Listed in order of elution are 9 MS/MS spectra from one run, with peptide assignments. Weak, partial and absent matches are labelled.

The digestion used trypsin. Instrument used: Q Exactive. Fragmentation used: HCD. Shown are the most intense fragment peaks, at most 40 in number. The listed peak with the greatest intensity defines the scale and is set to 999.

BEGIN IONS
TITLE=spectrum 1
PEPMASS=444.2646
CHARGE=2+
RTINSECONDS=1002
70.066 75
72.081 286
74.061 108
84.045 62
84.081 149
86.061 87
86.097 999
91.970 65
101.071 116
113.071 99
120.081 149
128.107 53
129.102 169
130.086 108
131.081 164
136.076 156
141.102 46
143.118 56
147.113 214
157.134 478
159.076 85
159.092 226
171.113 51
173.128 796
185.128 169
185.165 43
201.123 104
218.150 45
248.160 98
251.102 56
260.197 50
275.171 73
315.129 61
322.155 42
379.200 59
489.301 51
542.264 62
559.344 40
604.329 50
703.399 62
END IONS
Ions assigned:
| m/z | ion |
|---|---|
| 147.113 | y1 +K |
| 260.197 | y2 +I |
| 559.344 | y5 +ADI |
| 201.123 | b2 +SI |
| 129.102 | y1-H2O |
| 130.086 | y1-NH3 |
| 173.128 | a2 |
| 315.129 | int. QAD |
| 84.045 | immonium Q-NH3 |
| 84.081 | immonium K-NH3 |
| 86.097 | immonium L/I |
| 101.071 | immonium Q |
Peptide matches:
#1 SIQADIIK (60%)
#2 none of these (40%)
Neutral mass: 886.515 Da

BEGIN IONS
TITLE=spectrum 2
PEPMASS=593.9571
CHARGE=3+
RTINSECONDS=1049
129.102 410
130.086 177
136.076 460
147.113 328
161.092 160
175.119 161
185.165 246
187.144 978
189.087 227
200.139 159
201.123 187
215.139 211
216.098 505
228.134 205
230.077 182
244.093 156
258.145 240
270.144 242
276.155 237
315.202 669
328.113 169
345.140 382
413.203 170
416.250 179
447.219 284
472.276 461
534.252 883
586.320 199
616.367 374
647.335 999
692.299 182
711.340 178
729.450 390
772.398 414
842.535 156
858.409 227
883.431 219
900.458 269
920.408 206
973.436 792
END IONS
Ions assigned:
| m/z | ion |
|---|---|
| 147.113 | y1 +K |
| 276.155 | y2 +E |
| 447.219 | y4 +GN |
| 534.252 | y5 +S |
| 647.335 | y6 +I |
| 692.299 | b6 |
| 920.408 | b8 +LD |
| 129.102 | y1-H2O |
| 130.086 | y1-NH3 |
| 258.145 | y2-H2O |
| 136.076 | immonium Y |
Peptide matches:
#1 NGNKDYLDNVISGNEK (90%)
Modified residues: none
Calculated mass: 1778.8435 Da
Neutral mass: 1778.849 Da
Residues the ladder does not order: N1-Y6, L7-D8, N9-V10, G13-N14

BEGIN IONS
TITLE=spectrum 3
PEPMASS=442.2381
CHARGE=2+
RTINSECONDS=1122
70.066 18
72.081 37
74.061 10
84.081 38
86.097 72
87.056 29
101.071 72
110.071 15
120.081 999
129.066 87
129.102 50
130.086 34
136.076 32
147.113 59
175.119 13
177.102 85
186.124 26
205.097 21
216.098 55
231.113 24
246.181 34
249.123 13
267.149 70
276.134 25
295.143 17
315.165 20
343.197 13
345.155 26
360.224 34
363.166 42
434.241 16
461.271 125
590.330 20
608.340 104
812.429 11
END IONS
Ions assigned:
| m/z | ion |
|---|---|
| 147.113 | y1 +K |
| 246.181 | y2 +V |
| 360.224 | y3 +N |
| 461.271 | y4 +T |
| 608.340 | y5 +F |
| 812.429 | y7 +GF |
| 129.066 | b2 +AG |
| 276.134 | b3 +F |
| 129.102 | y1-H2O |
| 130.086 | y1-NH3 |
| 343.197 | y3-NH3 |
| 590.330 | y5-H2O |
| 101.071 | a2 |
| 177.102 | int. GF-CO |
| 205.097 | int. GF |
| 216.098 | int. TN |
| 231.113 | int. FT-H2O |
| 249.123 | int. FT |
| 267.149 | int. FF-CO |
| 295.143 | int. FF |
| 315.165 | int. TNV |
| 345.155 | int. FTN-H2O |
| 363.166 | int. FTN |
| 72.081 | immonium V |
| 74.061 | immonium T |
| 84.081 | immonium K-NH3 |
| 87.056 | immonium N |
| 120.081 | immonium F |
Peptide matches:
#1 AGFFTNVK (99%)
Modified residues: none
Calculated mass: 882.4600 Da
Neutral mass: 882.462 Da
Residues the ladder does not order: none

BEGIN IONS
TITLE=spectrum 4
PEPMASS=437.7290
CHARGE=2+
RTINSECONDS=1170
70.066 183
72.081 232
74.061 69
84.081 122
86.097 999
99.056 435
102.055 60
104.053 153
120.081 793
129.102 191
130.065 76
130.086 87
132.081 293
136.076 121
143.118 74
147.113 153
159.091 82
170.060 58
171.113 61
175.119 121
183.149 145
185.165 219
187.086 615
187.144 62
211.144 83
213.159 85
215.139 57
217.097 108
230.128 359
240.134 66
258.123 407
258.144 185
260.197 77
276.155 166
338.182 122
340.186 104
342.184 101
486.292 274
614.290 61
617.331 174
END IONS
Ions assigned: nothing assigned
Peptide matches: unidentified
Neutral mass: 873.443 Da

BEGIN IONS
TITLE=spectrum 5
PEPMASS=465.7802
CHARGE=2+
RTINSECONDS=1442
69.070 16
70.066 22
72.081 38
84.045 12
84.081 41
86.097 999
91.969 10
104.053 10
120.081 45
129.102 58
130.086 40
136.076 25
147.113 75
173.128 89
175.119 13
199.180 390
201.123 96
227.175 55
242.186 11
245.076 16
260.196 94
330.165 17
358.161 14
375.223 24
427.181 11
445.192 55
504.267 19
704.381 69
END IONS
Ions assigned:
| m/z | ion |
|---|---|
| 147.113 | y1 +K |
| 260.196 | y2 +I |
| 375.223 | y3 +D |
| 504.267 | y4 +E |
| 704.381 | y6 +SI |
| 227.175 | b2 +LI |
| 129.102 | y1-H2O |
| 130.086 | y1-NH3 |
| 242.186 | y2-H2O |
| 199.180 | a2 |
| 173.128 | int. IS-CO |
| 201.123 | int. IS |
| 245.076 | int. ED |
| 330.165 | int. SIE |
| 358.161 | int. IED |
| 445.192 | int. SIED |
| 84.045 | immonium E-H2O |
| 84.081 | immonium K-NH3 |
| 86.097 | immonium L/I |
Peptide matches:
#1 LISIEDIK (85%)
#2 none of these (15%)
Modified residues: none
Calculated mass: 929.5433 Da
Neutral mass: 929.546 Da
Residues the ladder does not order: S3-I4

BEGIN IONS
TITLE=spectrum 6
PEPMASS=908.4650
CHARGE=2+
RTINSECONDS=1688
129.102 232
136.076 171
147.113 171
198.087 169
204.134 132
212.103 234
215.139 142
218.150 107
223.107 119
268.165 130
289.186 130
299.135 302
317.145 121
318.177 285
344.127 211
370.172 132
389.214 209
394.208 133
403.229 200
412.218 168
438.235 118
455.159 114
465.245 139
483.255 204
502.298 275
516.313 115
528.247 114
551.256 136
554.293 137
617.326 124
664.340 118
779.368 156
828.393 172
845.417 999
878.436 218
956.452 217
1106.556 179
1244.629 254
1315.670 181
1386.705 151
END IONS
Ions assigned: nothing assigned
Peptide matches: not identified
Neutral mass: 1814.915 Da

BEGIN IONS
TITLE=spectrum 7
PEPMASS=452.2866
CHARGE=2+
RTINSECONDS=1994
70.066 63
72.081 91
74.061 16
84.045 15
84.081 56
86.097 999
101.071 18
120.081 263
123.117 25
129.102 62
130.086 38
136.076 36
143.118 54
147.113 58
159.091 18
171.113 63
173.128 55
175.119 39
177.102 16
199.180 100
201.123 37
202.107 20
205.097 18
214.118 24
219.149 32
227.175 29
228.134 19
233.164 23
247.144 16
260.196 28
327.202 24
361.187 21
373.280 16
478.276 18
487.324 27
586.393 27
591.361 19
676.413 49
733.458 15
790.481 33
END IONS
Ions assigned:
| m/z | ion |
|---|---|
| 147.113 | y1 +K |
| 260.196 | y2 +L |
| 373.280 | y3 +L |
| 487.324 | y4 +N |
| 586.393 | y5 +V |
| 733.458 | y6 +F |
| 790.481 | y7 +G |
| 171.113 | b2 +LG |
| 129.102 | y1-H2O |
| 130.086 | y1-NH3 |
| 143.118 | a2 |
| 177.102 | int. GF-CO |
| 199.180 | int. LL-CO |
| 205.097 | int. GF |
| 214.118 | int. VN |
| 219.149 | int. FV-CO |
| 227.175 | int. LL |
| 228.134 | int. NL |
| 247.144 | int. FV |
| 327.202 | int. VNL |
| 361.187 | int. FVN |
| 72.081 | immonium V |
| 84.081 | immonium K-NH3 |
| 86.097 | immonium L/I |
| 120.081 | immonium F |
Peptide matches:
#1 LGFVNLLK (99%)
Modified residues: none
Calculated mass: 902.5589 Da
Neutral mass: 902.559 Da
Residues the ladder does not order: none

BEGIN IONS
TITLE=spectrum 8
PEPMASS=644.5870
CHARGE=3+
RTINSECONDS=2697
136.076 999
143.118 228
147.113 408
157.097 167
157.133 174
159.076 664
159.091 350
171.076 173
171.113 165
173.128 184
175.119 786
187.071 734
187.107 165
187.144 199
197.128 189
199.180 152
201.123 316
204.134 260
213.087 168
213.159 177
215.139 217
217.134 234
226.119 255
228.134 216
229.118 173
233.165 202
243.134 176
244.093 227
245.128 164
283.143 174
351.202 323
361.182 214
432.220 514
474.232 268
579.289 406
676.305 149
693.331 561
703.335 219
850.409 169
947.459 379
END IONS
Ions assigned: nothing assigned
Peptide matches: unknown
Neutral mass: 1930.739 Da

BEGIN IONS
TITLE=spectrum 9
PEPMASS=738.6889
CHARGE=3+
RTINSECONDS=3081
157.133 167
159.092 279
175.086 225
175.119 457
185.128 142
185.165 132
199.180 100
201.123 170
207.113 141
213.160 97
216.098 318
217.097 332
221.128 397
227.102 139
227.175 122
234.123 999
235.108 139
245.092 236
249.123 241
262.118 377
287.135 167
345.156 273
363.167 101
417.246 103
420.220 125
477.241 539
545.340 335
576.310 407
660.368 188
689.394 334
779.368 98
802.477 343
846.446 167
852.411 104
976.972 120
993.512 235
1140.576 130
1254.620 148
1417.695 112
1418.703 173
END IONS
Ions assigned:
| m/z | ion |
|---|---|
| 175.119 | y1 +R |
| 417.246 | y3 +IE |
| 545.340 | y4 +K |
| 660.368 | y5 +D |
| 846.446 | y6 +W |
| 993.512 | y7 +F |
| 1140.576 | y8 +F |
| 1254.620 | y9 +N |
| 1417.695 | y10 +Y |
| 852.411 | y13^2 +SQA |
| 262.118 | b2 +NF |
| 363.167 | b3 +T |
| 287.135 | y2-NH3 |
| 245.092 | b2-NH3 |
| 345.156 | b3-H2O |
| 234.123 | a2 |
| 207.113 | int. FS-CO |
| 216.098 | int. SQ |
| 217.097 | int. FS-H2O |
| 221.128 | int. FT-CO |
| 235.108 | int. FS |
| 249.123 | int. FT |
| 159.092 | immonium W |
| 1418.703 | y10 isotope |
Peptide matches:
#1 NFTFSQAYNFFWDKIER as its M+1 isotope (90%)
Modified residues: none
Calculated mass: 2212.0378 Da
Neutral mass: 2213.045 Da (M+1 peak)
Residues the ladder does not order: N1-F2, S5-A7, I15-E16